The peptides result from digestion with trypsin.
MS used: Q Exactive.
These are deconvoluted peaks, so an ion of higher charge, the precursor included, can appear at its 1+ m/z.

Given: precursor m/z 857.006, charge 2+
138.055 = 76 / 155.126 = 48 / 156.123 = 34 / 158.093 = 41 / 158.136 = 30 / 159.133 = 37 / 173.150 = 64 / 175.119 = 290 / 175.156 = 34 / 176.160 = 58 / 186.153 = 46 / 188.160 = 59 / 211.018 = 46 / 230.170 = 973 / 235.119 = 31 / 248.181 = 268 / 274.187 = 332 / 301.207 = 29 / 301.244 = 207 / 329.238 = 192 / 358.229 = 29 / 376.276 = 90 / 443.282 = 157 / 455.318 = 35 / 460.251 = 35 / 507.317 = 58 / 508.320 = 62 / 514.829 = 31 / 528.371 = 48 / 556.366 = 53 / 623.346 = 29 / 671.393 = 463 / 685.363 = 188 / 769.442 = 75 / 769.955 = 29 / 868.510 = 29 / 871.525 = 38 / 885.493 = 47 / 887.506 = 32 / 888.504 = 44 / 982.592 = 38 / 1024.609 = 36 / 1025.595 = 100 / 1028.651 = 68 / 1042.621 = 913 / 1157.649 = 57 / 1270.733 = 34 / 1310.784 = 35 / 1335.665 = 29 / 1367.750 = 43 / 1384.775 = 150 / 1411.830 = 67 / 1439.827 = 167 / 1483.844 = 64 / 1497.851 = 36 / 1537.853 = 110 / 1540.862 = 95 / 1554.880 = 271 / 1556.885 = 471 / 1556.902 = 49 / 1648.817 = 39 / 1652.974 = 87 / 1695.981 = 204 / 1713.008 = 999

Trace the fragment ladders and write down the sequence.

Precursor record: m/z 857.006 | charge 2+ | neutral mass 1711.997 Da.

y ladder from the C-terminus, baseline water + proton = 19.018:
y1 175.119: +156.101 = R
y2 274.187: +99.068 = V
y(n) 460.251: +186.064 = possibly W, or A + D, or E + G (order not shown)
y(n) 685.363: +225.112 = possibly P + Q (order not shown)
y(n) 1042.621: +357.258 = K(+229.16)
y(n) 1157.649: +115.028 = D
y(n) 1270.733: +113.084 = L/I
y(n) 1384.775: +114.042 = N
Beyond the last y ion, up to the whole peptide (MH+): 328.23 = V with the terminal +229.16

b series, read from the N-terminus, starting from a proton (1.007):
b1 329.238: +328.231 = V with the terminal +229.16
b2 443.282: +114.044 = N
b3 556.366: +113.084 = L/I
b4 671.393: +115.027 = D
b5 1028.651: +357.258 = K(+229.16)
b(n) 1310.784: +282.133 = a gap of unknown composition
b(n) 1439.827: +129.043 = E
Last b ion to whole peptide (MH+, less water): 255.17 = possibly R + V (order not shown)

The complement of y 460.251 lies 57.02 from b 1310.784: G

Sequence with mass gaps: (+229.16)-VNLDK(+229.16)<225.112>GEVR. Leu and Ile weigh the same, so both are written L.

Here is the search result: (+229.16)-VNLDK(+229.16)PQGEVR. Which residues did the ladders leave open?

225.112 Da is PQ, whose residues add up to 225.111.
Calculated mass 1711.999 Da; observed 1711.997 Da.

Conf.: secure, 99%
Fragment annotation:
158.09,y1-17
175.12,y1
230.17,whole tag
274.19,y2
301.24,a1
329.24,b1
443.28,b2
455.32,K(+229.16)P internal
460.25,y4
514.83,b5^2
528.37,a3
556.37,b3
671.39,b4
685.36,y6
769.96,b10^2
1024.61,y7-18
1025.60,y7-17
1028.65,b5
1042.62,y7
1157.65,y8
1270.73,y9
1310.78,b8
1367.75,y10-17
1384.78,y10
1411.83,a9
1439.83,b9
1713.01,precursor